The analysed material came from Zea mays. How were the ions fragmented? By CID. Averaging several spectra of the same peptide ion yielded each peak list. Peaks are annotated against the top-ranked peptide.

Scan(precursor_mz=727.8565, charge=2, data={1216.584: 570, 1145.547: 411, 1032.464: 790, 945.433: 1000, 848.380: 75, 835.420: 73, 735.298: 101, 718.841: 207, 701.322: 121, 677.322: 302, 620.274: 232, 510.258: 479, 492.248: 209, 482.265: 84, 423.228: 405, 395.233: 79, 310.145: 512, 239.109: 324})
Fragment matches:
ion	m/z
b2	239.109
b3	310.145
a4	395.233
b4	423.228
a5	482.265
b5-18	492.248
b5	510.258
y5	620.274
y12^2	677.322
parent-18^2	718.841
y6	735.298
b8	835.420
y7	848.380
y8	945.433
y9	1032.464
y10	1145.547
y11	1216.584
Suggested sequence: THALSPLDNAMER (prob. 0.99)
PTMs: none | Molecular formula: C60H99N19O21S | Cleavages seen: 8 of 12 | Residues whose order the peaks leave open: N9-R13